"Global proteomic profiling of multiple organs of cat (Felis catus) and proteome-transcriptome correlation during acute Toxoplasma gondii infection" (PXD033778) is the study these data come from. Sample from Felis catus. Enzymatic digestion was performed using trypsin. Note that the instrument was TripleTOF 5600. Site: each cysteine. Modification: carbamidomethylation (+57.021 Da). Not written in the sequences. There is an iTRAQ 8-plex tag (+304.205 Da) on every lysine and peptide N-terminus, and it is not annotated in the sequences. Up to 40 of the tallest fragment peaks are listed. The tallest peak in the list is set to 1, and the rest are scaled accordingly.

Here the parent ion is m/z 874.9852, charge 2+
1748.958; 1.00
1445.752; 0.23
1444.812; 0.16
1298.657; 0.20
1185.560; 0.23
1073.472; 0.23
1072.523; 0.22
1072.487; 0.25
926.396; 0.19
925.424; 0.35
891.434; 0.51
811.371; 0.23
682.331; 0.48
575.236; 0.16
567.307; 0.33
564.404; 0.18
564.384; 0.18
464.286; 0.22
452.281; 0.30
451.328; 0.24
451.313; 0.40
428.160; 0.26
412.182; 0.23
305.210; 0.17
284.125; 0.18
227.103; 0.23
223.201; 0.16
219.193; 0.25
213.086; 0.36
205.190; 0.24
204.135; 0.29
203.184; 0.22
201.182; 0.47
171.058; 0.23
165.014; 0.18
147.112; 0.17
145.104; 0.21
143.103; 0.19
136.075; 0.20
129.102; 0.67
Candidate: FDDENFILK (prob. 0.99)
Mass error: -2.7 ppm; Intensity explained: 37%; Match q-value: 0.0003; Measured neutral mass: 1747.956 Da
Assignments:
305.210,tag ion
451.313,y1
452.281,b1
564.404,y2
567.307,b2
682.331,b3
811.371,b4
925.424,b5
1072.487,b6
1185.560,b7
1298.657,b8
1748.958,precursor